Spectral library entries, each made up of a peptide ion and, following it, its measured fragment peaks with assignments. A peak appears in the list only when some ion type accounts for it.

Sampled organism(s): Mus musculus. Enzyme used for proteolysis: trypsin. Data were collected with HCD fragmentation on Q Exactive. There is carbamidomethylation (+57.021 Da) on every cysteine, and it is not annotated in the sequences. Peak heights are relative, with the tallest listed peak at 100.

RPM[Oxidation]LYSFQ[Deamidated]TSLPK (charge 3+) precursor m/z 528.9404
120.081 100 immonium F
129.102 27 y1-H2O
130.086 11 y1-NH3
136.075 86 immonium Y
147.112 14 y1
201.101 10 b3++
226.154 12 y2-H2O
244.165 75 y2
254.160 10 b2
401.196 20 b3
444.280 7 y4
486.284 30 a4
514.280 37 b4
545.329 20 y5
649.345 7 a5
674.370 17 y6
677.339 13 b5
746.364 14 b6-H2O
764.374 21 b6
908.468 9 y8
Chance of being right: 0.98